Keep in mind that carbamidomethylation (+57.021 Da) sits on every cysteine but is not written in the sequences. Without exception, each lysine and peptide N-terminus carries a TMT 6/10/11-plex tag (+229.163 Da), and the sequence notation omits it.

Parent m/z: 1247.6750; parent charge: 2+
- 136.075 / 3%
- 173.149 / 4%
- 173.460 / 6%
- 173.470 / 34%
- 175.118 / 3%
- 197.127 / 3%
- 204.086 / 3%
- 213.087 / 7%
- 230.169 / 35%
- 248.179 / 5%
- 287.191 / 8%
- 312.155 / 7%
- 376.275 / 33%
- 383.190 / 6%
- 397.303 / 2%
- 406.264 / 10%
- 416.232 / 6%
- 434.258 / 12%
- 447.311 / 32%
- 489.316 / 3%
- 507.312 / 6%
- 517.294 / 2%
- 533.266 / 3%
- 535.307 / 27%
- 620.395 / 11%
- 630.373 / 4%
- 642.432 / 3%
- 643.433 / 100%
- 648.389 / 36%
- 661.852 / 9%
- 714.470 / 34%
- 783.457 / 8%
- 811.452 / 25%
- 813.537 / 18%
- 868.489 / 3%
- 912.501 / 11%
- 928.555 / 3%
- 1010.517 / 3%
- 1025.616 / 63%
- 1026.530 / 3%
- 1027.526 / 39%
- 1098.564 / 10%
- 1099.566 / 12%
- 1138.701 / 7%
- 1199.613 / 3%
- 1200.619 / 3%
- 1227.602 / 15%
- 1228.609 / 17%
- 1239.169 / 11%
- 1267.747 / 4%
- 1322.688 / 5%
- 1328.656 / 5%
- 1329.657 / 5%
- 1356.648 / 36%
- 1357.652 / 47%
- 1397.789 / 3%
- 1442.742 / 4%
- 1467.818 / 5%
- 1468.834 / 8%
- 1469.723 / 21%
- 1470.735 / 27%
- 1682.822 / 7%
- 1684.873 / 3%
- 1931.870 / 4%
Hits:
1. GFTLYTDAEEIPDVAPVAK: 0.99
PTMs: only the fixed ones; Molecular formula: C109[13C]8H182N22[15N]2O35; Calculated mass: 2493.3409 Da; Explained intensity: 86%; Cleavages seen: 17 of 18; Protein match: Coronin (CTHT_0070970, G0SFI7); Position in protein: 114-132; Observed mass: 2493.335 Da
Ions assigned: Imm-Y at 136.075, int PV at 197.127, int PD at 213.087, intact tag at 230.169, b1 at 287.191, int PDV at 312.155, y1 at 376.275, int PDVA at 383.190, a2 at 406.264, b2 at 434.258, y2 at 447.311, a3 at 507.312, b3-H2O at 517.294, b3 at 535.307, a4 at 620.395, b4-H2O at 630.373, y4 at 643.433, b4 at 648.389, y5 at 714.470, a5 at 783.457, b5 at 811.452, y6 at 813.537, b6 at 912.501, y7 at 928.555, y8 at 1025.616, b7 at 1027.526, b8 at 1098.564, b8+i at 1099.566, y9 at 1138.701, a9 at 1199.613, a9+i at 1200.619, b9 at 1227.602, b9+i at 1228.609, prec-NH3²⁺ at 1239.169, y10 at 1267.747, a10 at 1328.656, a10+i at 1329.657, b10 at 1356.648, b10+i at 1357.652, y12 at 1467.818, b11 at 1469.723, b11+i at 1470.735

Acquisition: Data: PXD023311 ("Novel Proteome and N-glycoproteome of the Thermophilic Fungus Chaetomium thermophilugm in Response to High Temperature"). The biological material was derived from Thermochaetoides thermophila. Conditions of this sample: strain: CGMCC 3.17990; material: mycelium; medium: CCM medium; time: 3 days growth; temperature: 30, 50 and 55 °C mixed in one TMT set; fraction: 13. The sample was digested using trypsin. Mass spectrometer Q Exactive Plus, fragmentation HCD.